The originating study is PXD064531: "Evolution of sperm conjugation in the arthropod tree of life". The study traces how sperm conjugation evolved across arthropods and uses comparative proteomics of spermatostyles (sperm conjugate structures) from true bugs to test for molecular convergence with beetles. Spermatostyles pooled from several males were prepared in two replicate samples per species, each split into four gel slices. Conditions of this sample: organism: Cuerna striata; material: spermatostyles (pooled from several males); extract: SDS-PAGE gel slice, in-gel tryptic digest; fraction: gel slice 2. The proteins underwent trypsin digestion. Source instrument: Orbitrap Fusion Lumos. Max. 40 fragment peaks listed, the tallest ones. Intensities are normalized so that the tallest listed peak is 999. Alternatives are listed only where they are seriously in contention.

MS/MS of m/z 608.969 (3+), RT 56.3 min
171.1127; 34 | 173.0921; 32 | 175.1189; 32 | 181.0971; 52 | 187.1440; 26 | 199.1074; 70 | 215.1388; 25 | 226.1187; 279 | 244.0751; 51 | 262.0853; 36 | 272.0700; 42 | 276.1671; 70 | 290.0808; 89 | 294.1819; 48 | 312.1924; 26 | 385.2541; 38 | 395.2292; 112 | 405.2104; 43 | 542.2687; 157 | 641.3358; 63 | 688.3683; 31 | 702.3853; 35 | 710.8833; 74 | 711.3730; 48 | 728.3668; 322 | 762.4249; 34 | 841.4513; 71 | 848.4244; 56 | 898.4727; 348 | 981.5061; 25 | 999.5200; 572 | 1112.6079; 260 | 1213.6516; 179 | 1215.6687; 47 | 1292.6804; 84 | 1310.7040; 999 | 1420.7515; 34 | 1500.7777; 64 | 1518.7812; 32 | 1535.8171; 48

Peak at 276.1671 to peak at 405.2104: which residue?
Gap of 129.0433 observed, consistent with residue mass 129.0426 for glutamate (E).

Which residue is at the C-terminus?
It is arginine (R).

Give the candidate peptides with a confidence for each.
1) EC[+57.0215]PQPTITGISVHETR (confidence 99%)

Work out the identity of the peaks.
171.1127 = int(GI), 175.1189 = y1, 181.0971 = int(PT-H2O), 187.1440 = int(TI-CO), 199.1074 = int(PT), 215.1388 = int(TI), 226.1187 = int(PQ), 262.0853 = a2, 272.0700 = b2-H2O, 276.1671 = y2, 290.0808 = b2, 294.1819 = int(PTI-H2O), 312.1924 = int(PTI), 405.2104 = y3, 542.2687 = y4, 641.3358 = y5, 710.8833 = y13-H2O^2+, 711.3730 = y13-NH3^2+, 728.3668 = y6, 841.4513 = y7, 848.4244 = y15^2+, 898.4727 = y8, 981.5061 = y9-H2O, 999.5200 = y9, 1112.6079 = y10, 1213.6516 = y11, 1310.7040 = y12, 1420.7515 = y13-H2O, 1518.7812 = y14-NH3, 1535.8171 = y14

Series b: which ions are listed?
b2.